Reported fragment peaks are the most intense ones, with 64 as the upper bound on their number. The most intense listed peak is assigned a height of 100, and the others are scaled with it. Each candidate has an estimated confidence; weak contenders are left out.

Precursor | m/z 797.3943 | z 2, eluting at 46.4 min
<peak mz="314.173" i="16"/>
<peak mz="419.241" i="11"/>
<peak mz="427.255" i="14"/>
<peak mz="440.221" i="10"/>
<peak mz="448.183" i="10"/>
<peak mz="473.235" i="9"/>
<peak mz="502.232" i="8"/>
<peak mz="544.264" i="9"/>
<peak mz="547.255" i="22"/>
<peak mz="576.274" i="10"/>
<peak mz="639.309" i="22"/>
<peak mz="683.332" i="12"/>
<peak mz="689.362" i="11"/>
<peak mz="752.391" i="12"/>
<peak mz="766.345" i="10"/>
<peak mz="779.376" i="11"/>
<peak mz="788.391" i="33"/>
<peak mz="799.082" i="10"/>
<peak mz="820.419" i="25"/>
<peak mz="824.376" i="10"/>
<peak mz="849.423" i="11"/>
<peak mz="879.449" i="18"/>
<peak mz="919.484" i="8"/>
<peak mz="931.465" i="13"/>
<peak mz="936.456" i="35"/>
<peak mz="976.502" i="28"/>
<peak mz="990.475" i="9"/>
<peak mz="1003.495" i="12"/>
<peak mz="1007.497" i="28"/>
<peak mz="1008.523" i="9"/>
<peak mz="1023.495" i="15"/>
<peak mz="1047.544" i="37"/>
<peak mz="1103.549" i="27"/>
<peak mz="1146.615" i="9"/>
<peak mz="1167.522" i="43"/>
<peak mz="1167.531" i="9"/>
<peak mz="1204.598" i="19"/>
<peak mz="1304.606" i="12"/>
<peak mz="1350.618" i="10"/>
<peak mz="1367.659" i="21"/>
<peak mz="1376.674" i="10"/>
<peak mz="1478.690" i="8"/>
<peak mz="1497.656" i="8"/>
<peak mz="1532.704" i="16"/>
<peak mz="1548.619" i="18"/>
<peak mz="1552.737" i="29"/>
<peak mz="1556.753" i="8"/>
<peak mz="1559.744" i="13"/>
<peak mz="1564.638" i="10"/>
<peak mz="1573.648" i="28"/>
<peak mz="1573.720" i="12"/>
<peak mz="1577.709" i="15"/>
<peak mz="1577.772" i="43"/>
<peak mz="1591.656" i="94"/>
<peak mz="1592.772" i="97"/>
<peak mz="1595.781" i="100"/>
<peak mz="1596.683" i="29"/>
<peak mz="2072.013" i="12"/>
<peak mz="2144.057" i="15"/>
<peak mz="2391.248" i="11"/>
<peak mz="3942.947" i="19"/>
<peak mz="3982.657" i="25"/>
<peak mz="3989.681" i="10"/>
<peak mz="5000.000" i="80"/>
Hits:
1. AELIC(cam)ASNNTTPFR - 90%
PTMs: carbamidomethylation on C5
Formula: C67H108N20O23S
Theoretical neutral mass: 1592.7617 Da
Precursor mass error: +7.7 ppm
Intensity explained: 15%
Cleavages seen: 6 of 13
Stretches of unproven order: A1-L3, N8-T11, P12-R14
Fragment ions: 1167.522: y10 | 936.456: y8 | 788.391: p-H2O++ | 1007.497: y9 | 314.173: b3 | 427.255: b4 | 849.423: y7 | 419.241: y3 | 1376.674: y12-NH3 | 990.475: y9-NH3

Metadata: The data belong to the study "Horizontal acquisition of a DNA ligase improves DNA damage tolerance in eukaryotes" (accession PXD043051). Species sampled: Adineta vaga. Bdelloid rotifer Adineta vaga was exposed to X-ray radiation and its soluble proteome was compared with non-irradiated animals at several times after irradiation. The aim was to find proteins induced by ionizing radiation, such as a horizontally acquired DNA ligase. Recorded for this sample: material: whole animal soluble protein extract. The digest was prepared with trypsin. Acquisition was done on timsTOF Pro.